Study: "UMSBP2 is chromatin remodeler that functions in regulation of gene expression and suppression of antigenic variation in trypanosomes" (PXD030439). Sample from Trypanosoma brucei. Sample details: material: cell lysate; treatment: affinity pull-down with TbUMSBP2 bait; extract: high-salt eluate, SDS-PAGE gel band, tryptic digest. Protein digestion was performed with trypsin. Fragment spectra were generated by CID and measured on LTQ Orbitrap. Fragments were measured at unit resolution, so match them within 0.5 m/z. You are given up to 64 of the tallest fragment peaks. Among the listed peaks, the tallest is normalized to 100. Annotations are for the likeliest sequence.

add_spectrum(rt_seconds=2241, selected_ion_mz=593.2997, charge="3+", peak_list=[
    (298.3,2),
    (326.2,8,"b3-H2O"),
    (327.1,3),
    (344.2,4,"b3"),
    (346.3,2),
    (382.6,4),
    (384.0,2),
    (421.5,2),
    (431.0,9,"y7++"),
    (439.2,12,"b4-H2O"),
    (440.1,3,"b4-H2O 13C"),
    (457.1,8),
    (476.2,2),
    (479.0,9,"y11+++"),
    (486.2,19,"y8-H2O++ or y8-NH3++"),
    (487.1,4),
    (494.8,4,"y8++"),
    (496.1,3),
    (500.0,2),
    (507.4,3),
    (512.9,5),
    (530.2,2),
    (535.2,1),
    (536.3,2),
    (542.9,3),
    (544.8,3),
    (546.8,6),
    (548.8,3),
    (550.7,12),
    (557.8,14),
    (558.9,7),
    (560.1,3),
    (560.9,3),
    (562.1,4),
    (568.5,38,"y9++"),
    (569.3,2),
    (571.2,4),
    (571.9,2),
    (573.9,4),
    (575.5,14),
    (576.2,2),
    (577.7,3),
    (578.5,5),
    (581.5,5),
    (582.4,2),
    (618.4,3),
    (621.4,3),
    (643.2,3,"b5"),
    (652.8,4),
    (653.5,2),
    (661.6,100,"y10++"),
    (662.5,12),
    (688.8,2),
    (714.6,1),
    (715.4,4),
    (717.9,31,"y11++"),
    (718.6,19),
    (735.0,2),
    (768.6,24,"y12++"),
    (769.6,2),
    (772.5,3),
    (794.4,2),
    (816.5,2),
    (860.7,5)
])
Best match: [Acetyl]-SLTLWFQPHHENAR 99%
Monoisotopic mass: 1776.8696 Da | Error: +4.3 ppm | Backbone bonds with an ion: 6 of 13 | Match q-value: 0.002 | Precursor neutral mass: 1776.877 Da